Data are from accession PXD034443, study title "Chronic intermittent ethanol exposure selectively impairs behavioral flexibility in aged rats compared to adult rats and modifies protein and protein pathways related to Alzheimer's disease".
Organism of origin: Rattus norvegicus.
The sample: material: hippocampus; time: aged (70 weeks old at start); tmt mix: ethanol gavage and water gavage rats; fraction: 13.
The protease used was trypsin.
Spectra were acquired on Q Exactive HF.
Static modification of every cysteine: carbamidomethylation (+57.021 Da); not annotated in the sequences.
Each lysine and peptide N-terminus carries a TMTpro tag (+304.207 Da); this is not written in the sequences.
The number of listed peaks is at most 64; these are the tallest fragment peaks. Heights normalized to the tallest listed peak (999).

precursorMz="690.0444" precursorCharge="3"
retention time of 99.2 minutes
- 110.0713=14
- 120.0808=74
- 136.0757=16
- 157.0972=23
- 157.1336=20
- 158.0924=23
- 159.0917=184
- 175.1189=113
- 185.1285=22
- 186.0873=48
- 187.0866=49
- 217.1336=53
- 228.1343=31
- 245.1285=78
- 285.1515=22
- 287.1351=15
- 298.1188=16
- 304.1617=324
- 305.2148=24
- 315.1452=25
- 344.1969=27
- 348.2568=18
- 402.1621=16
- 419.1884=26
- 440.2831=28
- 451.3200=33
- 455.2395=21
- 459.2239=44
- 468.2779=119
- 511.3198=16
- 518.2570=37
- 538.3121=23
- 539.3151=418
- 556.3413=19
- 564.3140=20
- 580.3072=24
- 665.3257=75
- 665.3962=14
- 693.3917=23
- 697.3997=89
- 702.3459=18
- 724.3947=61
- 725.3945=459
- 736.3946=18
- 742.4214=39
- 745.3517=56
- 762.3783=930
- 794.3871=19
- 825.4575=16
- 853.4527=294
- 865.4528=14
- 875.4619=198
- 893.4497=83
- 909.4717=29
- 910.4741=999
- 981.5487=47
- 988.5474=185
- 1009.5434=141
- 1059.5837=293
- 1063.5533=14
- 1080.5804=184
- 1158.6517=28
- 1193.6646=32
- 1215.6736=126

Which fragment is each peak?
175.1189 -> y1 | 304.1617 -> y2 | 419.1884 -> y3 | 518.2570 -> y4 | 665.3257 -> y5 | 762.3783 -> y6 | 875.4619 -> y7 | 988.5474 -> y8 | 1059.5837 -> y9 | 1158.6517 -> y10 | 1215.6736 -> y11 | 468.2779 -> b1 | 539.3151 -> b2 | 725.3945 -> b3 | 853.4527 -> b4 | 910.4741 -> b5 | 1009.5434 -> b6 | 1080.5804 -> b7 | 1193.6646 -> b8 | 158.0924 -> y1-NH3 | 287.1351 -> y2-NH3 | 402.1621 -> y3-NH3 | 745.3517 -> y6-NH3 | 893.4497 -> b5-NH3 | 1063.5533 -> b7-NH3 | 440.2831 -> a1 | 511.3198 -> a2 | 697.3997 -> a3 | 825.4575 -> a4 | 981.5487 -> a6 | 157.0972 -> int. GV | 157.1336 -> int. AL-CO | 185.1285 -> int. AL | 186.0873 -> int. QG | 217.1336 -> int. PF-CO | 228.1343 -> int. GVA | 245.1285 -> int. PF | 315.1452 -> int. WQ | 344.1969 -> int. PFV | 459.2239 -> int. PFVD | 120.0808 -> immonium F | 136.0757 -> immonium Y | 159.0917 -> immonium W | 305.2148 -> whole tag

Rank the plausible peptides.
YAWQGVALLPFVDER, confident

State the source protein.
5'-3' exoribonuclease (Xrn2, A6K799), residues 642 to 656 (shared; other genes: 1).

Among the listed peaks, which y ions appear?
y1, y2, y3, y4, y5, y6, y7, y8, y9, y10 and y11.

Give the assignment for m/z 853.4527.
m/z: 853.4527 | Ion: b4 | Description: the first 4 residues (YAWQ), charge 1+

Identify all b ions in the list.
b1, b2, b3, b4, b5, b6, b7 and b8.